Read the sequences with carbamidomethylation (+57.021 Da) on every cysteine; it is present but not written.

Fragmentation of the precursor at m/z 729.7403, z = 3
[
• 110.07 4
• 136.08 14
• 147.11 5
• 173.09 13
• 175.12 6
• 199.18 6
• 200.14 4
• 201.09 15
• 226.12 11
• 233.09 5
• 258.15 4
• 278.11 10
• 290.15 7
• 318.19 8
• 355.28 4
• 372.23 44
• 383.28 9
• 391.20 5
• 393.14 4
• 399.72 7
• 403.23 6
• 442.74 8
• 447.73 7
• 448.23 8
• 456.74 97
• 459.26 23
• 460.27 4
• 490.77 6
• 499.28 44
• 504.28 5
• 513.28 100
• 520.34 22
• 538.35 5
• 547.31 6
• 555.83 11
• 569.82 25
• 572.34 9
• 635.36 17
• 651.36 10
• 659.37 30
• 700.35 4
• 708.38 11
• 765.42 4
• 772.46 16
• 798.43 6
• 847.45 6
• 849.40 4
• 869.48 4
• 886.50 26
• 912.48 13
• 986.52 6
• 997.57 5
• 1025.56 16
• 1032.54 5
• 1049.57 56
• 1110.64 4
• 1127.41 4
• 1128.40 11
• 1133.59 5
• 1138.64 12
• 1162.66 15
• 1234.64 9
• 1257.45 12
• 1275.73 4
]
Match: RLIHN(deam)YNLIYNLSLSPQK [99%]
Molecular formula: C100H159N27O28
Monoisotopic mass: 2186.1848 Da
Matched intensity: 76%
Bond coverage: 14 of 17
Source protein: Uncharacterized protein C1orf87 (C1orf87, Q8N0U7)
Peak annotations:
[
• 110.07 4 [H immonium]
• 136.08 14 [Y immonium]
• 147.11 5 [y1]
• 173.09 13 [?]
• 175.12 6 [?]
• 199.18 6 [?]
• 200.14 4 [?]
• 201.09 15 [?]
• 226.12 11 [int PQ]
• 233.09 5 [?]
• 258.15 4 [y2-NH3]
• 278.11 10 [int YN]
• 290.15 7 [?]
• 318.19 8 [b5++]
• 355.28 4 [a3]
• 372.23 44 [y3]
• 383.28 9 [b3]
• 391.20 5 [int YNL]
• 393.14 4 [int N(deam)YN]
• 399.72 7 [b6++]
• 403.23 6 [?]
• 442.74 8 [?]
• 447.73 7 [b7-H2O++]
• 448.23 8 [b7-NH3++]
• 456.74 97 [b7++]
• 459.26 23 [y4]
• 460.27 4 [?]
• 490.77 6 [?]
• 499.28 44 [?]
• 504.28 5 [b8-H2O++]
• 513.28 100 [b8++]
• 520.34 22 [b4]
• 538.35 5 [?]
• 547.31 6 [?]
• 555.83 11 [?]
• 569.82 25 [b9++]
• 572.34 9 [y5]
• 635.36 17 [b5]
• 651.36 10 [b10++]
• 659.37 30 [y6]
• 700.35 4 [?]
• 708.38 11 [b11++]
• 765.42 4 [?]
• 772.46 16 [y7]
• 798.43 6 [b6]
• 847.45 6 [?]
• 849.40 4 [?]
• 869.48 4 [y8-NH3]
• 886.50 26 [y8]
• 912.48 13 [b7]
• 986.52 6 [?]
• 997.57 5 [a8]
• 1025.56 16 [b8]
• 1032.54 5 [y9-NH3]
• 1049.57 56 [y9]
• 1110.64 4 [a9]
• 1127.41 4 [?]
• 1128.40 11 [?]
• 1133.59 5 [?]
• 1138.64 12 [b9]
• 1162.66 15 [y10]
• 1234.64 9 [?]
• 1257.45 12 [?]
• 1275.73 4 [y11]
]

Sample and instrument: The sample comes from Homo sapiens. Proteins were cut into peptides with trypsin. The data were collected using HCD fragmentation.